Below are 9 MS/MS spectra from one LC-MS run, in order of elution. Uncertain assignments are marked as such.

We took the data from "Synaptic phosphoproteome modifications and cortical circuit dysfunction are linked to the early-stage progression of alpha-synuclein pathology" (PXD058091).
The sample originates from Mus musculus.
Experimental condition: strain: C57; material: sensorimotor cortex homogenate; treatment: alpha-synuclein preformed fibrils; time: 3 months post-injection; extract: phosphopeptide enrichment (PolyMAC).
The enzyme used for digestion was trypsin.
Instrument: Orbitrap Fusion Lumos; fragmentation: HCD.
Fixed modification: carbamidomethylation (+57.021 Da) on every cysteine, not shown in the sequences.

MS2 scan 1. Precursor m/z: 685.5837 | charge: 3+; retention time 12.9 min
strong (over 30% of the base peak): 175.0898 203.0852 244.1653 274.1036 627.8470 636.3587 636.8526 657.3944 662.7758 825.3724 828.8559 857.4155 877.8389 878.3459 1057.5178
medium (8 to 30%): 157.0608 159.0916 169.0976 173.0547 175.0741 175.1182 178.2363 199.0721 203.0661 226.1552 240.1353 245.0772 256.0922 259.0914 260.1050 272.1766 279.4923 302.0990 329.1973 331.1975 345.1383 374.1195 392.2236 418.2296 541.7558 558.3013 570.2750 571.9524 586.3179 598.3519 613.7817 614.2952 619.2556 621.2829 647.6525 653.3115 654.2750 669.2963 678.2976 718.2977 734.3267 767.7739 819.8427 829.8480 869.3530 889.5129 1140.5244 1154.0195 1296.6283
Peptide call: AMGDEESGDS[+79.9663]DGS[+79.9663]PKTSPK (fair, 80%); else AMGDEES[+79.9663]GDSDGS[+79.9663]PKTSPK (speculative, 5%)
Positional isomers that this scan does not fully resolve.
Organism: Mus musculus | Precursor neutral mass: 2053.729 Da
Peaks accounted for, taking the likeliest candidate: 175.0898: a2; 203.0852: b2; 226.1552: y2-H2O; 244.1653: y2; 256.0922: int. ESG-H2O; 260.1050: b3; 274.1036: int. ESG; 302.0990: int. GDE; 329.1973: y6 2+; 331.1975: y3; 374.1195: int. DEE; 392.2236: y8-H3PO4 2+; 619.2556: y12-H3PO4 2+; 657.3944: y6; 662.7758: y13-H3PO4 2+; 767.7739: y14-NH3 2+; 877.8389: y17-H3PO4 2+; 878.3459: y17-H3PO4 2+ M+1

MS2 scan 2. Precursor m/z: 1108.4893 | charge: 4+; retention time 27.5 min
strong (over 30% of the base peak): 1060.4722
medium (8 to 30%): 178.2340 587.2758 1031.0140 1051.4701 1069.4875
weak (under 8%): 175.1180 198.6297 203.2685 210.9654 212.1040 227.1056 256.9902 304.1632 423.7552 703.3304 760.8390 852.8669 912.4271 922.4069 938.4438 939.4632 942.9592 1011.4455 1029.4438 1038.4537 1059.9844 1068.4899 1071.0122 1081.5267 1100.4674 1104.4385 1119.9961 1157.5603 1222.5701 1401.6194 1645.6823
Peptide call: QTPERPTEEPGPQEEEGETAGEAPQVHHAATERTS[+79.9663]PGEER (tentative, 50%); else QTPERPTEEPGPQEEEGETAGEAPQVHHAATERT[+79.9663]SPGEER (speculative, 5%)
Positional isomers that this scan does not fully resolve.
Precursor neutral mass: 4429.928 Da
Peaks accounted for, taking the likeliest candidate: 175.1180: y1; 212.1040: b2-H2O; 304.1632: y2; 587.2758: y5; 760.8390: y13 2+; 939.4632: b8; 1011.4455: y8; 1051.4701: b9-NH3; 1068.4899: b9; 1071.0122: y20-H3PO4 2+; 1119.9961: y20 2+; 1222.5701: b11

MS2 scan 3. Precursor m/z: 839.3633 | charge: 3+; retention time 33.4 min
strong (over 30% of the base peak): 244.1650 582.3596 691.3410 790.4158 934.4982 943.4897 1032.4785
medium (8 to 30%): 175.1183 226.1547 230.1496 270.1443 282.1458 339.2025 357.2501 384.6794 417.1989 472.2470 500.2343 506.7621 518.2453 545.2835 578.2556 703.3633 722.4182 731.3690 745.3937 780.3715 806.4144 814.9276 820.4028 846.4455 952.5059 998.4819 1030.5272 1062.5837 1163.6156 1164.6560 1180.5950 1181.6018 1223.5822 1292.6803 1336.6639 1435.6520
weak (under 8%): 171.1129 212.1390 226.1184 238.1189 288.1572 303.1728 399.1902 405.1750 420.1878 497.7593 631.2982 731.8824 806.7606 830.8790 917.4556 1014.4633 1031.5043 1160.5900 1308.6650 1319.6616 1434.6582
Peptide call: AAPTTSSSSS[+79.9663]PPS[+79.9663]PASPTSLNQGAR (speculative, 25%); else AAPTTS[+79.9663]SSSSPPS[+79.9663]PASPTSLNQGAR (speculative, 10%); else AAPTTSS[+79.9663]SSSPPS[+79.9663]PASPTSLNQGAR (speculative, 10%); else AAPTTSSS[+79.9663]SSPPS[+79.9663]PASPTSLNQGAR (speculative, 5%)
Positional isomers that this scan does not fully resolve.
Precursor neutral mass: 2515.068 Da
Peaks accounted for, taking the likeliest candidate: 175.1183: y1; 212.1390: a3; 303.1728: y3; 472.2470: y9 2+; 506.7621: y10-H2O 2+; 545.2835: y5; 731.3690: y15-H3PO4 2+; 745.3937: y7; 780.3715: y15 2+; 846.4455: y8; 943.4897: y9; 1030.5272: y10; 1180.5950: y12-H2O; 1181.6018: y12-NH3

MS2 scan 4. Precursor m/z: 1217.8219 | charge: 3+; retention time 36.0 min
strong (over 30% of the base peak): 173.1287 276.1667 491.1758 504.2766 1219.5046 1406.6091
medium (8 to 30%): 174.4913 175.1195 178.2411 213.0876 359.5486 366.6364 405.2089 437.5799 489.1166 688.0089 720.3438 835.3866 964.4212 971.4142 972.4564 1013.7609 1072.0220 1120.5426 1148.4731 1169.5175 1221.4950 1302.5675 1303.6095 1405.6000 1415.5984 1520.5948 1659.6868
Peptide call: TVSTQHSTESQDNDQPDYDSVAS[+79.9663]DEDTDVETR (good, 90%)
Modifications: phosphorylation on S23 | Theoretical neutral mass: 3650.4289 Da | Mass error: +4.1 ppm | Backbone bonds with an ion: 8 of 31 | Organism: Mus musculus | Precursor neutral mass: 3650.444 Da | Residues whose order the peaks leave open: T1-N13, D14-D24, T27-D28
Peaks accounted for: 173.1287: a2; 175.1195: y1; 213.0876: int. PD; 276.1667: y2; 405.2089: y3; 491.1758: int. PDYD; 504.2766: y4; 720.3438: y6; 835.3866: y7; 964.4212: y8; 1148.4731: y10-H3PO4; 1169.5175: b11-NH3; 1219.5046: y11-H3PO4; 1405.6000: y13-H3PO4; 1406.6091: y13-H3PO4 M+1; 1415.5984: b13

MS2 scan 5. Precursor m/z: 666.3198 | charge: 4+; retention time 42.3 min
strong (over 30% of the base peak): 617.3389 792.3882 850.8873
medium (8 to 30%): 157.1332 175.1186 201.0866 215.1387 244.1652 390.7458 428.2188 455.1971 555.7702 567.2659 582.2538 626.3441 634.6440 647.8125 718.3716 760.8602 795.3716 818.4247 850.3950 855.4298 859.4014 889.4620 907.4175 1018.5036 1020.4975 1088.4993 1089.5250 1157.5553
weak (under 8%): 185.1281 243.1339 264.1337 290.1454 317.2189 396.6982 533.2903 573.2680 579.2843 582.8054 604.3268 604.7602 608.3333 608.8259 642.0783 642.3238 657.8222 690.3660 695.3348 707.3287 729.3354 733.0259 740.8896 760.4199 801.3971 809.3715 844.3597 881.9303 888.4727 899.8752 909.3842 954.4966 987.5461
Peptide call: KS[+79.9663]SSSVHLM[+15.9949]EPQTTVVHNATDGIK (speculative, 25%); else KSSSS[+79.9663]VHLM[+15.9949]EPQTTVVHNATDGIK (speculative, 25%); else KSSS[+79.9663]SVHLM[+15.9949]EPQTTVVHNATDGIK (speculative, 20%); else KSS[+79.9663]SSVHLM[+15.9949]EPQTTVVHNATDGIK (speculative, 15%)
Positional isomers that this scan does not fully resolve.
Organism: Mus musculus | Precursor neutral mass: 2661.250 Da
Peaks accounted for, taking the likeliest candidate: 317.2189: y3; 428.2188: y8 2+; 533.2903: y5; 604.3268: y6; 718.3716: y7; 740.8896: y14 2+; 855.4298: y8; 954.4966: y9
Probable second peptide in the scan: ELAEAQDDSILK (2+, m/z 666.34): 243.1339: b2; 690.3660: y6; 818.4247: y7; 889.4620: y8; 1018.5036: y9

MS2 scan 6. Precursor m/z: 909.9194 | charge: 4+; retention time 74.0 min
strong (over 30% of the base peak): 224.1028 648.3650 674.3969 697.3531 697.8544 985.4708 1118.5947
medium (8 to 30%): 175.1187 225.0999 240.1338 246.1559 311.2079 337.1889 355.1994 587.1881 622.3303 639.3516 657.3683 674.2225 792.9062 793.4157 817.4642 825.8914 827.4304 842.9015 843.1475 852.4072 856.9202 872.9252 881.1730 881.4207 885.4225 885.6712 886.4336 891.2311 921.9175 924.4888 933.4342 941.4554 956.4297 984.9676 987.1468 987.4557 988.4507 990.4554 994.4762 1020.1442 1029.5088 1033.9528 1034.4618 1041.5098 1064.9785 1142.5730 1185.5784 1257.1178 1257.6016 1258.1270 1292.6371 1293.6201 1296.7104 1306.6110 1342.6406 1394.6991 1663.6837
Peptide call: ATS[+79.9663]LKSSEAAGSSSLISHCSSDPADRLS[+79.9663]PFLAAR (speculative, 35%); else AT[+79.9663]SLKSSEAAGSSSLISHCSSDPADRLS[+79.9663]PFLAAR (speculative, 20%); else ATSLKSS[+79.9663]EAAGSSSLISHCSSDPADRLS[+79.9663]PFLAAR (speculative, 20%); else ATSLKS[+79.9663]SEAAGSSSLISHCSSDPADRLS[+79.9663]PFLAAR (speculative, 15%)
Positional isomers that this scan does not fully resolve.
Organism: Mus musculus | Precursor neutral mass: 3635.648 Da
Peaks accounted for, taking the likeliest candidate: 175.1187: y1; 225.0999: int. SH; 246.1559: y2; 355.1994: b4-H3PO4; 648.3650: y12-H3PO4 2+; 657.3683: b7-H3PO4; 674.3969: y6; 697.3531: y12 2+; 697.8544: y12 2+ M+1; 792.9062: y15-H3PO4 2+; 872.9252: y16-H3PO4 2+; 885.4225: precursor-H3PO4 4+; 885.6712: precursor-H3PO4 4+ M+1; 921.9175: y16 2+; 941.4554: y17-H3PO4 2+; 984.9676: y18-H3PO4 2+; 985.4708: y18-H3PO4 2+ M+1; 990.4554: y17 2+; 1033.9528: y18 2+; 1034.4618: y18 2+ M+1; 1041.5098: y19-H3PO4 2+; 1064.9785: b21 2+; 1257.1178: y24-H3PO4 2+; 1292.6371: y25-H3PO4 2+

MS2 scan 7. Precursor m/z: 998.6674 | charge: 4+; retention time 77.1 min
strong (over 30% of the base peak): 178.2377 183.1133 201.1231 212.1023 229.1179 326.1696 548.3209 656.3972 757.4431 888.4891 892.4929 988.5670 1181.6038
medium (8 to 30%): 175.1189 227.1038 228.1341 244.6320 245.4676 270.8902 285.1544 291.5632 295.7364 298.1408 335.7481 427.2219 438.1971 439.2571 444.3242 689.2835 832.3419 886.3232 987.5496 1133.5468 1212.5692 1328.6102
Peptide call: IDEPNT[+79.9663]PYHNM[+15.9949]IGDDEDAYSDSEGNEVMTPDILAK (speculative, 30%); else IDEPNTPYHNM[+15.9949]IGDDEDAY[+79.9663]SDSEGNEVMTPDILAK (speculative, 5%); else IDEPNTPY[+79.9663]HNM[+15.9949]IGDDEDAYSDSEGNEVMTPDILAK (speculative, 5%); else IDEPNTPYHNM[+15.9949]IGDDEDAYSDS[+79.9663]EGNEVMTPDILAK (speculative, 5%)
Positional isomers that this scan does not fully resolve.
Precursor neutral mass: 3990.640 Da
Peaks accounted for, taking the likeliest candidate: 201.1231: a2; 229.1179: b2; 326.1696: int. PDI; 439.2571: int. PDIL; 444.3242: y4; 656.3972: y6; 757.4431: y7; 888.4891: y8; 987.5496: y9

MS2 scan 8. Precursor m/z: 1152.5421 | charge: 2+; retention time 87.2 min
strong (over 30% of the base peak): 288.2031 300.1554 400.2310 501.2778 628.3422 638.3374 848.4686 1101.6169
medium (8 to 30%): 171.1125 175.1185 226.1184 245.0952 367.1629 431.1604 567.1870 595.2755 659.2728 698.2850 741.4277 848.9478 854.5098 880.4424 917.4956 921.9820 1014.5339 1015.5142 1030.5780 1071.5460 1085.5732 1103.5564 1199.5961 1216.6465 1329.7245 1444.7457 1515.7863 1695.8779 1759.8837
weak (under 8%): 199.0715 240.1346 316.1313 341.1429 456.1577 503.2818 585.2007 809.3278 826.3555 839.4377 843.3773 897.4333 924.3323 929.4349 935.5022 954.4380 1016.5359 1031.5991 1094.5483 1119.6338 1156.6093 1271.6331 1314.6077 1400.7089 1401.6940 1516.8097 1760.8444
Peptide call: GIEFPM[+15.9949]ADLDALS[+79.9663]PIHTPQR (firm, 99%)
Modifications: oxidation on M6 and phosphorylation on S13 | Theoretical neutral mass: 2303.0657 Da | Mass error: +1.7 ppm | Backbone bonds with an ion: 10 of 19 | Organism: Mus musculus | Precursor neutral mass: 2303.070 Da | Residues whose order the peaks leave open: G1-I2, P5-L9, A11-S13, P14-I15, P18-Q19
Peaks accounted for: 171.1125: b2; 175.1185: y1; 226.1184: int. PQ; 245.0952: int. PM[+15.9949]; 300.1554: b3; 316.1313: int. PM[+15.9949]A; 400.2310: y3; 431.1604: int. PM[+15.9949]AD; 501.2778: y4; 638.3374: y5; 659.2728: int. PM[+15.9949]ADLD; 848.4686: y7; 880.4424: y16-H3PO4 2+; 897.4333: y16-CH4SO 2+; 917.4956: y8-H3PO4; 929.4349: y16 2+; 1030.5780: y9-H3PO4; 1101.6169: y10-H3PO4; 1103.5564: precursor-H3PO4 2+; 1199.5961: y10; 1216.6465: y11-H3PO4; 1314.6077: y11; 1329.7245: y12-H3PO4; 1444.7457: y13-H3PO4; 1515.7863: y14-H3PO4; 1759.8837: y16-H3PO4

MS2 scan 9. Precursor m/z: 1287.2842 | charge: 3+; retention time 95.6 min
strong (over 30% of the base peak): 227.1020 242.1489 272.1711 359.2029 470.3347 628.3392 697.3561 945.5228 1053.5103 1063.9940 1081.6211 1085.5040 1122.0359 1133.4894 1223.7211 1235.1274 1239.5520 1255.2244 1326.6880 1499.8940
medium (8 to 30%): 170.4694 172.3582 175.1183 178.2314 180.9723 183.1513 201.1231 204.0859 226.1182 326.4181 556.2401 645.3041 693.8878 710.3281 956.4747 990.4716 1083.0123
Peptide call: LSLQLPILHHAYLPSIGGVDASCVS[+79.9663]PCVS[+79.9663]PTASPR (fair, 70%); else LSLQLPILHHAYLPSIGGVDAS[+79.9663]CVSPCVS[+79.9663]PTASPR (speculative, 5%); else LSLQLPILHHAYLPS[+79.9663]IGGVDASCVSPCVS[+79.9663]PTASPR (speculative, 5%)
Positional isomers that this scan does not fully resolve.
Organism: Mus musculus | Precursor neutral mass: 3858.831 Da
Peaks accounted for, taking the likeliest candidate: 175.1183: y1; 201.1231: b2; 272.1711: y2; 359.2029: y3; 628.3392: y6; 697.3561: y7-H3PO4; 1053.5103: y10-H3PO4; 1223.7211: b11